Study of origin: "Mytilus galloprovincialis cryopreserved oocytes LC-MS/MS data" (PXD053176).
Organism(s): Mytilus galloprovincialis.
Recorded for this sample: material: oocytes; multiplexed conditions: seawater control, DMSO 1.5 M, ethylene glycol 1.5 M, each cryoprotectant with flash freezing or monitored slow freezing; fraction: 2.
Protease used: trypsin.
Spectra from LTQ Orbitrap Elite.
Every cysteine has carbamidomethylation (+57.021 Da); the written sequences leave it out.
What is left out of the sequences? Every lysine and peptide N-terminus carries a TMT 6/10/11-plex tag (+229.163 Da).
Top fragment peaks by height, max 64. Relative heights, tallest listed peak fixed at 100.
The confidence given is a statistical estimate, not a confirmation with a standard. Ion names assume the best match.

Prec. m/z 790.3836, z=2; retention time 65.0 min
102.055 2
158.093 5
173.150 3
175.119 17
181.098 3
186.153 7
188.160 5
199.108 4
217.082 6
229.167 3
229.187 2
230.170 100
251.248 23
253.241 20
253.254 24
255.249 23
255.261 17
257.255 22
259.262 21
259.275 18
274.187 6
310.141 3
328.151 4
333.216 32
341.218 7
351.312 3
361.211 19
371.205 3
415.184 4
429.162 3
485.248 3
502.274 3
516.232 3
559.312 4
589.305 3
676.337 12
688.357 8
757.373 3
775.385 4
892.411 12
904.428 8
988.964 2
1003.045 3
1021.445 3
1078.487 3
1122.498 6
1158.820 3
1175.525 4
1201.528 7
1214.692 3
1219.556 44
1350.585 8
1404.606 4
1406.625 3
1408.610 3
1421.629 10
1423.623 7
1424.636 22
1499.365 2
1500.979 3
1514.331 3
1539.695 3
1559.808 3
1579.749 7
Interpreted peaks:
175.119: y1 +R
274.187: y2 +V
502.274: y4 +NN
589.305: y5 +S
676.337: y6 +S
892.411: y8 +SE
1021.445: y9 +E
1122.498: y10 +T
1219.556: y11 +P
361.211: b1 +M
559.312: b3 +PT
688.357: b4 +E
775.385: b5 +S
904.428: b6 +E
1078.487: b8 +SS
158.093: y1-NH3
371.205: y3-NH3
485.248: y4-NH3
757.373: b5-H2O
333.216: a1
1579.749: precursor
310.141: int PTE-H2O
328.151: int PTE
415.184: int PTES
102.055: imm(E)
230.170: cleaved tag
Likeliest peptide: MPTESESSNNVR [99%]
Modified residues: only the fixed ones
Calculated mass: 1578.7511 Da
Protein: CD109 antigen (MGAL_10B063223, A0A8B6BTN2)
Protein positions: 234-245
Protein's organism: Mytilus galloprovincialis
Residues whose order the peaks leave open: none